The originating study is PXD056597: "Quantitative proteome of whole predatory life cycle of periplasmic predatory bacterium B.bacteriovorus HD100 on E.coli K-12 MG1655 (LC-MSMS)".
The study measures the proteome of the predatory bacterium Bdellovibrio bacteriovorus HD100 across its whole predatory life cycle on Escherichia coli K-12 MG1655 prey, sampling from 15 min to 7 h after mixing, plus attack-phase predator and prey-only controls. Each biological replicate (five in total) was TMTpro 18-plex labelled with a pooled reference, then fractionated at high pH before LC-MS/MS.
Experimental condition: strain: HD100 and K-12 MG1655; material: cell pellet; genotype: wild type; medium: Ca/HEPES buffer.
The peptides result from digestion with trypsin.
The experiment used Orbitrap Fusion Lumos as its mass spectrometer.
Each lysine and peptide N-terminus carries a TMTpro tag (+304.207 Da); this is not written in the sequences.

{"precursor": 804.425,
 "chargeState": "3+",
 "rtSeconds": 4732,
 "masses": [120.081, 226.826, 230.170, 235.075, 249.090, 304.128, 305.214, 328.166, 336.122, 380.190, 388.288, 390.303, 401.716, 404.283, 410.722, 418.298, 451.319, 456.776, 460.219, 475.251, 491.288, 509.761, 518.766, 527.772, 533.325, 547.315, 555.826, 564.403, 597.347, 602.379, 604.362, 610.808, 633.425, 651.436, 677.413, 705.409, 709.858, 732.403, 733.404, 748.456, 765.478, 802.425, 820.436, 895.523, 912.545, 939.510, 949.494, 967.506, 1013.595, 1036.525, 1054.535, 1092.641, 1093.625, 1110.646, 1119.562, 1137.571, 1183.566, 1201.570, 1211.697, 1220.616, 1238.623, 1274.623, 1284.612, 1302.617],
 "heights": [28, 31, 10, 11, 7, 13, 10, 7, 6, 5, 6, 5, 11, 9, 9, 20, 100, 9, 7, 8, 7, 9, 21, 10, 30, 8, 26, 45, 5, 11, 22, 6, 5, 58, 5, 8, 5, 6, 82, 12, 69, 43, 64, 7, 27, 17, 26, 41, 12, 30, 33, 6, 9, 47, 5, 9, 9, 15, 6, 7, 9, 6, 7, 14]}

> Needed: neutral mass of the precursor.
2410.253 Da, the result of (m/z minus 1.00728) times 3.

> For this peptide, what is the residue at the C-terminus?
Lysine (K).

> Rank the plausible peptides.
IDAESFSMTPTFESLK
Estimated probability: 99%

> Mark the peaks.
120.081  imm. F
305.214  tag ion
390.303  a1
418.298  b1
451.319  y1
533.325  b2
564.403  y2
604.362  b3
633.425  y3-H2O
651.436  y3
705.409  a4
733.404  b4
802.425  b5-H2O
820.436  b5
939.510  a6
949.494  b6-H2O
967.506  b6
1036.525  b7-H2O
1054.535  b7

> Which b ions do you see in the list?
b1, b2, b3, b4, b5, b6 and b7.

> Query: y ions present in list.
y1, y2 and y3.

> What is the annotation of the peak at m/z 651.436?
Ion: y3. m/z: 651.436. Corresponds to the last 3 residues (SLK), charge 1+.

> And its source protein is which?
Transketolase (AZI87_04820, A0A161PTC4), residues 224 to 239 (not unique: other genes encoding it, 1).